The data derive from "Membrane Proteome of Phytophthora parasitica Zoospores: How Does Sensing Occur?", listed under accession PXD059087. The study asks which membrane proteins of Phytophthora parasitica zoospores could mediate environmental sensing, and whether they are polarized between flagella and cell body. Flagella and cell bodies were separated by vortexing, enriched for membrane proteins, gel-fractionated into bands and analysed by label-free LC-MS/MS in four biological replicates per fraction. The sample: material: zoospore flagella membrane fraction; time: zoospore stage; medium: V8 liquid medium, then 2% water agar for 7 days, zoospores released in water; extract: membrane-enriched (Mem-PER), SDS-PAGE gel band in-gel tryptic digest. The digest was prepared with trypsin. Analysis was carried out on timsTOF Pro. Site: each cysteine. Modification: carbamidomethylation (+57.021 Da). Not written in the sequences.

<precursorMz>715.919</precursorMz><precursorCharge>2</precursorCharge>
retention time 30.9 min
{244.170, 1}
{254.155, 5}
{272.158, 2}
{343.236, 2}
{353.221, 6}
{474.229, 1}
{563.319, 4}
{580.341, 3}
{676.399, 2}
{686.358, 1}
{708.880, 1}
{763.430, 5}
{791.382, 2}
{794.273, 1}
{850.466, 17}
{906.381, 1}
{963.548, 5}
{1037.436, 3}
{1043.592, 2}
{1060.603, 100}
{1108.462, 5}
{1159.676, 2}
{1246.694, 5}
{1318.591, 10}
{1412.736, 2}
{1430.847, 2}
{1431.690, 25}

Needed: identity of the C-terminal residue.
The residue is arginine (R).

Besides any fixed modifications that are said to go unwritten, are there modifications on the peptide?
Modifications to report: none.

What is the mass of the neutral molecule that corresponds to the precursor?
1429.823 Da. Working: subtract the proton mass 1.00728 from the m/z, then multiply by 2.

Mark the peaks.
| m/z | ion |
|---|---|
| 563.319 | y5 |
| 676.399 | y6 |
| 763.430 | y7 |
| 850.466 | y8 |
| 963.548 | y9 |
| 1060.603 | y10 |
| 1159.676 | y11 |
| 580.341 | y11^2 |
| 1246.694 | y12 |
| 272.158 | b3 |
| 1043.592 | y10-NH3 |
| 254.155 | b3-H2O |
| 353.221 | b4-H2O |
| 244.170 | a3 |

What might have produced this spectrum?
ALSVPISSLSTTVR
Confidence in the match: very strong, 99%

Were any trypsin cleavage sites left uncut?
No site was missed.